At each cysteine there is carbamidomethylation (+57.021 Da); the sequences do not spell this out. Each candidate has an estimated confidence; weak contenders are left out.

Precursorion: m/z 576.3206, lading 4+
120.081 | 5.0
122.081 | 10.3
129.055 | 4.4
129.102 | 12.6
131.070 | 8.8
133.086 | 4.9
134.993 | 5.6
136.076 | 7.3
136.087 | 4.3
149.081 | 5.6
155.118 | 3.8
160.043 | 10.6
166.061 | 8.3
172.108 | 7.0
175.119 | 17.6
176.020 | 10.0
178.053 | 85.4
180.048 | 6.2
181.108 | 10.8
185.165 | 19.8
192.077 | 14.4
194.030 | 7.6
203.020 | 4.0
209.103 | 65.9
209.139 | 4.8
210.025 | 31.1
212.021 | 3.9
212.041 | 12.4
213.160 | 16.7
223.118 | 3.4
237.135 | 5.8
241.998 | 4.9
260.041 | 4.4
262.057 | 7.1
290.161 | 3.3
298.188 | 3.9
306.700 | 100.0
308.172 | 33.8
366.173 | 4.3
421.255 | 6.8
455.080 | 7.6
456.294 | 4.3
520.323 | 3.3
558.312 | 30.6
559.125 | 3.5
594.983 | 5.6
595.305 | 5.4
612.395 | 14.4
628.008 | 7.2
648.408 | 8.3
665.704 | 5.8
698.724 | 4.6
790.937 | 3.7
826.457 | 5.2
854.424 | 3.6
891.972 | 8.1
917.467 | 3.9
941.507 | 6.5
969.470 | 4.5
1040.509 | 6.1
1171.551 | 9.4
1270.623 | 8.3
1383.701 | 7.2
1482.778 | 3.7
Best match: AHVIVMAATNRPNSIDPALRR
P(correct): 0.90
Runners-up: -
Modified residues: none
Chemical formula: C98H168N34O28S
Calculated mass: 2301.2488 Da
Explained intensity: 47%
Bond coverage: 8 of 20
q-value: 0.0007
Source protein: Transitional endoplasmic reticulum ATPase (Vcp, Q01853)
Residues: 339-359
Neutral mass: 2301.253 Da
Assignments: 175.119 y1, 181.108 a2, 185.165 int(VI-CO), 209.103 b2, 209.139 int(HV-CO), 213.160 int(VI), 237.135 int(HV), 290.161 b3-H2O, 298.188 y5-NH3(2+), 306.700 y5(2+), 308.172 b3, 421.255 b4, 520.323 b5, 594.983 y16(3+), 612.395 y5, 628.008 y17(3+), 665.704 y18(3+), 698.724 y19(3+), 790.937 y14(2+), 826.457 y15(2+), 891.972 y16(2+), 941.507 y17(2+)

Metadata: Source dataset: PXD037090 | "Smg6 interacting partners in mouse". Taxonomy: Mus musculus. Experimental condition: material: testis lysate; treatment: immunoprecipitation with anti-SMG7. The sample was digested using trypsin. Spectra were acquired by HCD fragmentation; the instrument was LTQ Orbitrap Elite.